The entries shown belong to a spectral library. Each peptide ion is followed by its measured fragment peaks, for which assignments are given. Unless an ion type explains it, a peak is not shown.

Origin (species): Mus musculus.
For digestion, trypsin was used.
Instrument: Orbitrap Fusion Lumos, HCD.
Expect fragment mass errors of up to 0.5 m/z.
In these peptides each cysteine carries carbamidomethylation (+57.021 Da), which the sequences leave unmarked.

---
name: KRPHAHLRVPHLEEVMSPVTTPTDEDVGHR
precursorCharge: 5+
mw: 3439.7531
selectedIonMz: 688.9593
mz_values: [143.1,175.2,185.2,312.2,369.3,468.2,513.2,564.0,600.9,673.6,705.8,712.4,739.1,821.5,827.5,851.0,900.7,928.4,929.3,966.2,996.4,1009.8,1025.4,1026.4,1107.8,1126.5,1208.6,1210.5,1227.5,1228.5,1326.6]
intensity_values: [9,12,10,5,12,23,66,16,100,86,22,31,37,10,14,18,23,18,8,25,5,24,69,45,16,12,11,2,12,8,1]
ann: ["b2^2","y1","y3^2","y2","y3","y4","y9^2","y10^2","b15^3","b17^3","b18^3","y6 or y13^2","b19^3","y15^2","y7","b14^2","b15^2","y8","y8 isotope","b16^2","b8","b17^2","y9","y9 isotope","b19^2","y10","b21^2","y11-NH3","y11","y11 isotope","y12"]
Match probability: 99%

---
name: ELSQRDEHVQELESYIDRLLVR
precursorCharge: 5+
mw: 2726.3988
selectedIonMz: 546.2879
mz_values: [136.1,175.2,215.2,225.2,243.3,328.9,386.3,443.0,524.4,567.9,632.6,667.5,724.0,788.5,817.6,977.4,1076.5]
intensity_values: [15,10,10,3,3,20,12,56,22,75,59,100,20,8,5,5,6]
ann: ["imm. Y","y1","a2","b2-H2O","b2","y5^2","y6^2","y7^2","y8^2","y9^2","y10^2","b11-H2O^2 or y16^3","b12-H2O^2","b13-H2O^2","y13^2","b8-H2O","b9-H2O"]
Match probability: 99%

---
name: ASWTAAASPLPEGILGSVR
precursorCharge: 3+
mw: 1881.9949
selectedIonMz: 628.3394
mz_values: [173.1,327.1,413.3,418.2,428.2,464.4,499.3,517.3,531.4,569.4,570.3,611.4,613.0,701.4,702.4,728.2,729.3,746.4,830.4,831.4,910.4,927.5,928.5,938.4,1040.5,1137.6,1138.7,1224.7,1225.8,1239.6]
intensity_values: [10,6,8,35,12,100,11,15,31,10,12,33,15,28,9,15,9,8,15,8,6,75,39,6,5,10,8,3,2,3]
ann: ["b3^2","b3-H2O","b9-H2O^2","y4","b4-H2O","y9^2","b5-H2O","b5","y5","y11^2","b6-H2O","b13-H2O^2","y12^2","y7","y7 isotope","b8-H2O","b8-H2O isotope","b8","y8","y8 isotope","y9-NH3","y9","y9 isotope","b10-H2O","y10","y11","y11 isotope","y12","y12 isotope","b13"]
Match probability: 99%

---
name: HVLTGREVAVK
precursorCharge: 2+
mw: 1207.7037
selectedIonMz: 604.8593
mz_values: [129.1,147.1,209.1,237.2,317.2,332.2,350.2,370.9,482.4,531.8,595.7,842.5,859.5,860.5,954.5,963.5,964.6,972.6,973.5,1062.6,1063.5,1071.6,1072.6]
intensity_values: [59,44,54,79,6,14,9,7,38,53,75,10,18,10,6,19,13,100,55,20,15,21,16]
ann: ["y1-H2O","y1","a2","b2","y3","b3-H2O","b3","y7-H2O^2","b9^2","b10^2","precursor-H2O^2","y8-NH3","y8","y8 isotope","y9-H2O","b9","b9 isotope","y9","y9 isotope","b10","b10 isotope","y10","y10 isotope"]
Match probability: 99%

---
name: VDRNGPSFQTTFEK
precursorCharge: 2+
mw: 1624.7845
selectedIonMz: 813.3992
mz_values: [129.1,147.2,258.0,276.1,371.2,423.2,485.3,524.3,625.1,706.6,804.2,1001.3,1102.5,1203.5,1204.7,1255.5,1350.5,1351.7,1479.7]
intensity_values: [100,72,37,45,23,39,30,44,35,91,71,37,21,18,17,23,40,31,35]
ann: ["y1-H2O","y1","y2-H2O","y2","b3","y3","b4","y4","y5","y12^2","precursor-H2O^2","b9","b10","b11","b11 isotope","y11","b12","b12 isotope","b13"]
Match probability: 99%

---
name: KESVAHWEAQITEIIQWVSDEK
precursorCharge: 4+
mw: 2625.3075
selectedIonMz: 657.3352
mz_values: [159.0,173.0,276.1,382.1,478.2,577.3,579.3,584.0,640.5,746.2,755.4,763.4,811.7,868.6,874.4,891.4,932.6,1004.4,1005.4,1117.8,1246.6,1249.6,1279.6,1280.7]
intensity_values: [28,11,13,12,22,26,10,40,37,37,100,46,22,31,24,28,15,25,8,6,2,2,3,2]
ann: ["imm. W","b3^2","y2","y6^2","y4","y5","b15^3","b10^2","b11^2","b19^3","b13^2","y6","b14^2","b15^2","y7-NH3","y7","b16^2","y8","y8 isotope","y9","y10","y21^2","b11","b11 isotope"]
Match probability: 99%